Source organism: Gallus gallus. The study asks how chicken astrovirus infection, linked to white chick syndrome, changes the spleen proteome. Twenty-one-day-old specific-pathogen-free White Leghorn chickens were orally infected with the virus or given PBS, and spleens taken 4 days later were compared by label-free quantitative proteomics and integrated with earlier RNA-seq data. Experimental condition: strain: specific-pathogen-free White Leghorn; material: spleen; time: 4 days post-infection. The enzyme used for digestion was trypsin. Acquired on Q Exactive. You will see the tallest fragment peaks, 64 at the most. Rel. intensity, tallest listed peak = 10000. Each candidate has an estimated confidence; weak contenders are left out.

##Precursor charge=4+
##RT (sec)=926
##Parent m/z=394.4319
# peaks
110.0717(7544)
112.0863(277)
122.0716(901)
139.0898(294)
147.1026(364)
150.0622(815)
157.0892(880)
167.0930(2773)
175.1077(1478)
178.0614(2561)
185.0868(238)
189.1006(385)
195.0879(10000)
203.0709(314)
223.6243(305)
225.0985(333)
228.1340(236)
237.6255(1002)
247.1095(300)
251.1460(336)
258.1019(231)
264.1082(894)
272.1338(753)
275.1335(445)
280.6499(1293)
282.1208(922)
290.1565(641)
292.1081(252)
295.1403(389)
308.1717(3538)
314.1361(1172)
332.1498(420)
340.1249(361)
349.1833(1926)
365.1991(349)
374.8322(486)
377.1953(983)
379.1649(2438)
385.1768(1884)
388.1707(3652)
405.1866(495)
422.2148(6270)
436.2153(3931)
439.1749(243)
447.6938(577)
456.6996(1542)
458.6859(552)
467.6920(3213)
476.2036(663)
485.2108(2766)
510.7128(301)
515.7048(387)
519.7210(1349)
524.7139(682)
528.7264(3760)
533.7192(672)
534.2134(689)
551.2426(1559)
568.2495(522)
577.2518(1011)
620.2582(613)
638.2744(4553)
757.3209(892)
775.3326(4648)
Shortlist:
1. GHLNPSGHHSDSSSR	0.99
Elemental formula: C62H95N25O24
Precursor mass error: +0.2 ppm
Backbone bonds with an ion: 11 of 14
Taxon: Gallus gallus
Order not shown by the fragments: G1-H2, S13-R15
Ion assignments:
y3	349.1833
y4	436.2153
y5	551.2426
y6	638.2744
y7	775.3326
y7^2	388.1707
y8^2	456.6996
y9^2	485.2108
y10^2	528.7264
y11^2	577.2518
b2	195.0879
b3	308.1717
b4	422.2148
y5-NH3	534.2134
y6-H2O	620.2582
y7-H2O	757.3209
y7-H2O^2	379.1649
y8-H2O^2	447.6938
y9-H2O^2	476.2036
y10-H2O^2	519.7210
y11-H2O^2	568.2495
b4-NH3	405.1866
b6-NH3^2	295.1403
a2	167.0930
internal-HS	225.0985
internal-LN	228.1340
internal-SGH-H2O	264.1082
internal-SGH	282.1208
internal-HSD	340.1249
imm(H)	110.0717
imm(R-NH3)	112.0863